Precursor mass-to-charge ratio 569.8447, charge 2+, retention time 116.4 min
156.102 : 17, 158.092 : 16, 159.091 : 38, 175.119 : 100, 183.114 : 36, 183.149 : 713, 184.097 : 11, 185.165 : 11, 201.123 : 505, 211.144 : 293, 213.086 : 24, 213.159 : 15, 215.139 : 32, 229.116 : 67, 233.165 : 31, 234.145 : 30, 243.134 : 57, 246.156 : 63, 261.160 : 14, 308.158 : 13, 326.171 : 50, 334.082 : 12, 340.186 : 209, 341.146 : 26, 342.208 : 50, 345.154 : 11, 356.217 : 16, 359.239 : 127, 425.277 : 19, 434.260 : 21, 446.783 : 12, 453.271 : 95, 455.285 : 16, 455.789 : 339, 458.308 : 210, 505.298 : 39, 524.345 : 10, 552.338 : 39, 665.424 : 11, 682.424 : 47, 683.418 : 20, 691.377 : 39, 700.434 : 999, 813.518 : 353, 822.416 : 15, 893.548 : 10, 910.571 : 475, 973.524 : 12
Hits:
1. DLPIELVIAR [99%]
PTMs: none; Molecular formula: C52H91N13O15; Mass error: -0.8 ppm; Protein match: Adenine deaminase (ade, Q5LM18); Taxon: Ruegeria pomeroyi; Order taken from the database: D1-L2, E5-L6
Fragment assignments: 158.092 [y1-NH3] | 175.119 [y1] | 183.149 [int(LP-CO)] | 185.165 [int(LV-CO)] | 201.123 [a2] | 211.144 [int(LP)] | 213.159 [int(LV)] | 215.139 [int(IE-CO)] | 229.116 [b2] | 243.134 [int(IE)] | 246.156 [y2] | 308.158 [b3-H2O] | 326.171 [b3] | 340.186 [int(PIE)] | 356.217 [int(IEL)] | 359.239 [y3] | 446.783 [y8-H2O++] | 453.271 [int(LPIE)] | 455.285 [int(IELV)] | 455.789 [y8++] | 458.308 [y4] | 552.338 [int(PIELV)] | 665.424 [int(PIELVI)] | 682.424 [y6-H2O] | 700.434 [y6] | 813.518 [y7] | 910.571 [y8]

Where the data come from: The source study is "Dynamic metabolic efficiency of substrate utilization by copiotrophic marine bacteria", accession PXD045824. Species listed for the study: Alteromonas macleodii and Ruegeria pomeroyi DSS-3. The protein sample was treated with trypsin for digestion. Measured on Orbitrap Fusion.